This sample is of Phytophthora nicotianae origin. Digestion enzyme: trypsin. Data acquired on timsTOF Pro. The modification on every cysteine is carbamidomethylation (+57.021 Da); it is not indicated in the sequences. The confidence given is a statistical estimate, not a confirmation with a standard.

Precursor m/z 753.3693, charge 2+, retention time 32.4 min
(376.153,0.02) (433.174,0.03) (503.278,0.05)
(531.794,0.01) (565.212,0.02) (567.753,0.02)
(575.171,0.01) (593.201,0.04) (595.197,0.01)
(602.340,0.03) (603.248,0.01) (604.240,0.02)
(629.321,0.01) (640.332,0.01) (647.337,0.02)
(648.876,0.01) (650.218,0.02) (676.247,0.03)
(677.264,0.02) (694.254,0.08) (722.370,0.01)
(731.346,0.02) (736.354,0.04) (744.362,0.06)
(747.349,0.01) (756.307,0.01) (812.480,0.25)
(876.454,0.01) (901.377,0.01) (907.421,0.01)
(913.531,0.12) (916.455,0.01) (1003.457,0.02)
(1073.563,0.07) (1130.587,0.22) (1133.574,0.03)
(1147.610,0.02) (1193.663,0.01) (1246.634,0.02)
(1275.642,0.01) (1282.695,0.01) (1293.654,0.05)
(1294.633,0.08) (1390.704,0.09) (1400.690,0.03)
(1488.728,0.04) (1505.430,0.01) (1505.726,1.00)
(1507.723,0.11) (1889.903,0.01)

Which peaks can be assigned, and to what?
503.278 (y(4)) | 602.340 (y(5) +V) | 812.480 (y(7) +PL) | 913.531 (y(8) +T) | 1073.563 (y(9) +C) | 1130.587 (y(10) +G) | 1293.654 (y(11) +Y) | 647.337 (y(11)++) | 1390.704 (y(12) +P) | 376.153 (b(3) +DPY) | 433.174 (b(4) +G) | 593.201 (b(5) +C) | 694.254 (b(6) +T) | 1003.457 (b(9) +PLV) | 1275.642 (y(11)-H2O) | 676.247 (b(6)-H2O) | 565.212 (a(5)) | 744.362 (precursor-H2O++) | 1505.726 (precursor)

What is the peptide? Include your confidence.
DPYGCTPLVWAAR
Match confidence: high, 99%
Other possibilities: none in contention

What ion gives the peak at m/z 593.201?
The peak at m/z 593.201 belongs to b(5), i.e. the first 5 residues (DPYGC), charge 1+.

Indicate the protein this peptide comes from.
Uncharacterized protein (L915_06500, W2H4E2), residues 52 to 64 (shared; other genes: 3).